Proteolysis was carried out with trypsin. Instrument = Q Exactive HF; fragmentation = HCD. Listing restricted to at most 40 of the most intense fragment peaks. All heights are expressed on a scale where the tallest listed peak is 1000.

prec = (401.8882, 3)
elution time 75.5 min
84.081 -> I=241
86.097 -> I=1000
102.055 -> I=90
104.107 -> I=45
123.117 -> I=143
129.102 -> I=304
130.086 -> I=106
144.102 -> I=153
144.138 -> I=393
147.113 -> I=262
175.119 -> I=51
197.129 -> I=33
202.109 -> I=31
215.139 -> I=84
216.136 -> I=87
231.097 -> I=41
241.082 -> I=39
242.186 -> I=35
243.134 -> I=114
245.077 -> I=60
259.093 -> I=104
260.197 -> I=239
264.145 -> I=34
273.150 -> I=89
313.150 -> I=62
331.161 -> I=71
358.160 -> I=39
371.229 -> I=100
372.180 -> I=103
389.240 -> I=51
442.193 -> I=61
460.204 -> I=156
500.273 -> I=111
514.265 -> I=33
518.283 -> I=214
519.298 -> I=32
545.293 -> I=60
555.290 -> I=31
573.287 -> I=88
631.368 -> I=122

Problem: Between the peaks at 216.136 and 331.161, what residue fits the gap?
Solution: Observed difference: 115.025. Matching residue: aspartate (D). Residue mass: 115.027.

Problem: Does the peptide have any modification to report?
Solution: None to report.

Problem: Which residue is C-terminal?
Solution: Lysine, K.

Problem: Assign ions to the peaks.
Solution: 147.113: y1; 260.197: y2; 389.240: y3; 518.283: y4; 631.368: y5; 216.136: b2; 331.161: b3; 460.204: b4; 573.287: b5; 129.102: y1-H2O; 130.086: y1-NH3; 242.186: y2-H2O; 371.229: y3-H2O; 500.273: y4-H2O; 313.150: b3-H2O; 442.193: b4-H2O; 545.293: a5; 215.139: internal EI-CO; 231.097: internal EE-CO; 241.082: internal EE-H2O; 243.134: internal EI; 245.077: internal DE; 259.093: internal EE; 358.160: internal DEI; 372.180: internal LEE; 84.081: immonium K-NH3; 86.097: immonium L/I; 102.055: immonium E

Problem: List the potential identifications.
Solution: SKDEILEELK
How sure: 0.99